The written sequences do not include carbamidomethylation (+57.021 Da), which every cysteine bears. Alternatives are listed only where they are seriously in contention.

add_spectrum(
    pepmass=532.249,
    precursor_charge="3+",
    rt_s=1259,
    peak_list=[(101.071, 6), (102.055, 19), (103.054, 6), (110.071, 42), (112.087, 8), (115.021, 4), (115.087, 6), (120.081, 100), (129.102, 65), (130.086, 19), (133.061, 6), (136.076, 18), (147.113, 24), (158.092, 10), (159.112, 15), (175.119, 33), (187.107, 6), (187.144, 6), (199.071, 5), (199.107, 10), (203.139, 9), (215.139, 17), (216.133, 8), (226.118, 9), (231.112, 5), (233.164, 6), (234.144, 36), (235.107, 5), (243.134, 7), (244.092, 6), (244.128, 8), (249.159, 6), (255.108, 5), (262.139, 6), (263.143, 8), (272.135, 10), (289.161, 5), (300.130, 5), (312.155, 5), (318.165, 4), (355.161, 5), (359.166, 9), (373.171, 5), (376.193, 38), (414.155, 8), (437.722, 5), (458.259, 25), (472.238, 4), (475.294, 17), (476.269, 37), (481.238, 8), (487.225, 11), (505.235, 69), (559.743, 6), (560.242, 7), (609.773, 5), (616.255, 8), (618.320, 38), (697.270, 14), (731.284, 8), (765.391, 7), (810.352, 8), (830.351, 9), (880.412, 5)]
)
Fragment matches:
mz,ion
120.081,imm. F
505.235,y4
376.193,y3
618.320,y5
175.119,y1
102.055,imm. E
487.225,y4-H2O
158.092,y1-NH3
272.135,y2-NH3
830.351,b7
359.166,y3-NH3
112.087,imm. R-NH3
765.391,y6
187.107,a2
289.161,y2
373.171,internal DKE
880.412,y7
355.161,internal DKE-H2O
472.238,b4
Putative IDs:
#1 VDKENEDFLESNR [0.99]
Modified residues: none | Bonds covered: 8 of 12 | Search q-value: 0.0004 | Observed mass: 1593.725 Da | Order taken from the database: V1-E4, N5-E6

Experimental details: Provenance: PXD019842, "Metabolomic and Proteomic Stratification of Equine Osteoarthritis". The sample was obtained from Equus caballus. Synovial fluid from horses with varying osteoarthritis severity was analysed by label-free proteomics, both native and after ProteoMiner depletion. The study aims to find protein markers that stratify osteoarthritis severity. The sample: material: synovial fluid; extract: ProteoMiner depleted. The enzyme used for digestion was trypsin. Instrument used: Q Exactive.